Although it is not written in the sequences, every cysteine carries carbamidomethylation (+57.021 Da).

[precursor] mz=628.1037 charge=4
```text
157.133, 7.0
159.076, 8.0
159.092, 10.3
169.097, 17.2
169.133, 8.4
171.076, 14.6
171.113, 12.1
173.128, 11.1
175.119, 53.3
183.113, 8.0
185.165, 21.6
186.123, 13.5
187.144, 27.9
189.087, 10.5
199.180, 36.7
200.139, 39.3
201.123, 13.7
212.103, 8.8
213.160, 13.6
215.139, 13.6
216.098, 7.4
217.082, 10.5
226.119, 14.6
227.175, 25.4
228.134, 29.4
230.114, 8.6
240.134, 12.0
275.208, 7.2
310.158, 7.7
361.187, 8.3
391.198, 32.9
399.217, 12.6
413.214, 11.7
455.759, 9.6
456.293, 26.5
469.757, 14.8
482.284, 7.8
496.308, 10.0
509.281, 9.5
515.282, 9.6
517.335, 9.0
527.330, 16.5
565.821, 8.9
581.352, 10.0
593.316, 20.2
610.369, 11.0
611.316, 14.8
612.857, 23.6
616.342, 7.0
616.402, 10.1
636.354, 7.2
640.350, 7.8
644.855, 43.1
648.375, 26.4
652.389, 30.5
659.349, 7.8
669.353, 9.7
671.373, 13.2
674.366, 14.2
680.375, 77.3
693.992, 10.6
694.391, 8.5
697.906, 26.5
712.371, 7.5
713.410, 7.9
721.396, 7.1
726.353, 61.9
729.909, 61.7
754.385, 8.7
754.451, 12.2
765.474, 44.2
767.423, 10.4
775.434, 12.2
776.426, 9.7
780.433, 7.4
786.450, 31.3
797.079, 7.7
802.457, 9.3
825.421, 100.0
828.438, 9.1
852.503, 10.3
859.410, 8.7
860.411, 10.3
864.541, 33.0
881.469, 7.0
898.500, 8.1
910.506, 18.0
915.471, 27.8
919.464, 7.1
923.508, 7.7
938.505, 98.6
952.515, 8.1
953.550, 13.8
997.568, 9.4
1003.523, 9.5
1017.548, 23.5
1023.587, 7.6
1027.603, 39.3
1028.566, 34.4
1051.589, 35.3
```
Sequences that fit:
* ASPRQADVIIVAGTLTNKM[Oxidation]APALR, 0.99
Formula: C108H189N33O33S; Bond coverage: 15 of 23; Protein match: Probable NADH dehydrogenase [ubiquinone] iron-sulfur protein 7, mitochondrial (ND-20, Q9VXK7); Observed mass: 2508.386 Da; Order taken from the database: A1-S2, P3-D7, T16-N17, P21-L23
Fragment matches:
825.421 → b8
938.505 → b9
680.375 → y13++
726.353 → b7
729.909 → y14++
175.119 → y1
644.855 → y12++
199.180 → internal II-CO
1051.589 → b10
786.450 → y15++
228.134 → a3
187.144 → internal TL-CO
456.293 → y4
697.906 → y14-CH4SO++
648.375 → y13-CH4SO++
227.175 → internal II
612.857 → y12-CH4SO++
1017.548 → y9
185.165 → internal VI-CO
593.316 → b6-H2O
910.506 → a9
169.097 → internal AP
527.330 → y5
469.757 → b9++
674.366 → y6
953.550 → y9-CH4SO
213.160 → internal VI
215.139 → internal TL
671.373 → y13-H2O++
754.451 → y15-CH4SO++
171.113 → internal VA
240.134 → internal APA
413.214 → b8++
610.369 → y6-CH4SO
852.503 → y8-CH4SO
509.281 → y9++
802.457 → y7
565.821 → y10++
212.103 → internal AGT-H2O
230.114 → internal AGT
159.076 → b2
1023.587 → a10
216.098 → internal TN
721.396 → y14-NH3++
616.342 → y11++

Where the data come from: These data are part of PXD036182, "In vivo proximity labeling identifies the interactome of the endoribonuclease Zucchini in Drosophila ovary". The sample was sourced from Drosophila melanogaster. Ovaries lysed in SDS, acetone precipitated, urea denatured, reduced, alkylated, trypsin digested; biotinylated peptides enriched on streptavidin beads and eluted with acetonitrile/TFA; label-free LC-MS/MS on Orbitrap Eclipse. Digestion: trypsin. Peptides were fragmented with HCD and the spectra were recorded on Orbitrap Eclipse.